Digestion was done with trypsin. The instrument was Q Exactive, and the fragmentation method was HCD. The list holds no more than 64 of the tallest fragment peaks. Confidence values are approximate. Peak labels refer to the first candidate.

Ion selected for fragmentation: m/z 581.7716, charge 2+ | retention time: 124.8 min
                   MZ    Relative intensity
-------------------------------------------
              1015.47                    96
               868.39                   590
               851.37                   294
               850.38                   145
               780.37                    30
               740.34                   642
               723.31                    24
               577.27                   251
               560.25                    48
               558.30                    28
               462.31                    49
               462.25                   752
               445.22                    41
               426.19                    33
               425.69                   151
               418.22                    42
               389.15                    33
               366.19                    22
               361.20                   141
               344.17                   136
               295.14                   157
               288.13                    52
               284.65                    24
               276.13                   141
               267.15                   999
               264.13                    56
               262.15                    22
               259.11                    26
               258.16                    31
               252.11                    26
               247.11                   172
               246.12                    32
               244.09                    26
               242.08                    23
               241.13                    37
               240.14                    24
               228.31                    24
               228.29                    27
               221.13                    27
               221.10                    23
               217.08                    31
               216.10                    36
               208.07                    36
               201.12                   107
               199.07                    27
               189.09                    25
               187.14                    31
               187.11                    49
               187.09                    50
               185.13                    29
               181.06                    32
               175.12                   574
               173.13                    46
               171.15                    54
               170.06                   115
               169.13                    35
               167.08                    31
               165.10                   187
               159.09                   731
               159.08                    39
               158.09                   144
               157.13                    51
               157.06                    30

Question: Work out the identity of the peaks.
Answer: 175.12 y1 | 361.20 y2 | 462.25 y3 | 577.27 y4 | 740.34 y5 | 868.39 y6 | 1015.47 y7 | 295.14 b2 | 158.09 y1-NH3 | 344.17 y2-NH3 | 445.22 y3-NH3 | 560.25 y4-NH3 | 723.31 y5-NH3 | 850.38 y6-H2O | 851.37 y6-NH3 | 425.69 y6-H2O++ | 426.19 y6-NH3++ | 267.15 a2 | 189.09 internal-DT-CO | 199.07 internal-DT-H2O | 217.08 internal-DT | 276.13 internal-FQ | 288.13 internal-TW | 159.09 W immonium

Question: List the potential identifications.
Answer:
1. FFQYDTWR [99%]

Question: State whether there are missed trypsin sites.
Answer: No missed cleavages.

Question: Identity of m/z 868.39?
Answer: Identity of m/z 868.39: y6 - the last 6 residues (QYDTWR), charge 1+.

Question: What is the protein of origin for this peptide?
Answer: Insulin-like growth factor 2 (Igf2, P09535), residues 113 to 120.